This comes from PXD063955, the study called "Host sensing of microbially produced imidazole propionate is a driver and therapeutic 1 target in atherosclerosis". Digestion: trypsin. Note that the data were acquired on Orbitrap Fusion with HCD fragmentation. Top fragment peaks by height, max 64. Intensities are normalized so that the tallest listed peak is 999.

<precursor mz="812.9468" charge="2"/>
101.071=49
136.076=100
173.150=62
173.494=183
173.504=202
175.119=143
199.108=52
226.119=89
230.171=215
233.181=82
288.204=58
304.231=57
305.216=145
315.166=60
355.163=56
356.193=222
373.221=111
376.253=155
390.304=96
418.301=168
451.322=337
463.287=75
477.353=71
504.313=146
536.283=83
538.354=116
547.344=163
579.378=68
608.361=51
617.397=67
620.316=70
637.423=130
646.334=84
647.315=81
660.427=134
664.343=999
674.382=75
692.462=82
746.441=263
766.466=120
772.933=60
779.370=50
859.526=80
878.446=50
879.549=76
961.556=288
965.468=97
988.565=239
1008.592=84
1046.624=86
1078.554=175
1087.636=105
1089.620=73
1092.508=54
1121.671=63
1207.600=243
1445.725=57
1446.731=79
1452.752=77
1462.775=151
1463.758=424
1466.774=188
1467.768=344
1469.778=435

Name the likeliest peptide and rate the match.
(+304.21)-LEISVDQYPTR
Confidence in the match: 99%
Alternative assignments: n/a

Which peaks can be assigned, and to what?
101.071 (Imm-Q), 136.076 (Imm-Y), 175.119 (y1), 305.216 (intact tag), 356.193 (y3-NH3), 373.221 (y3), 390.304 (a1), 418.301 (b1), 536.283 (y4), 547.344 (b2), 646.334 (y5-H2O), 647.315 (y5-NH3), 660.427 (b3), 664.343 (y5), 779.370 (y6), 878.446 (y7), 961.556 (b6), 965.468 (y8), 1078.554 (y9), 1089.620 (b7), 1207.600 (y10)

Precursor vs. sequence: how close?
The calculated m/z equals 812.9469; accordingly, the error equals -0.1 ppm.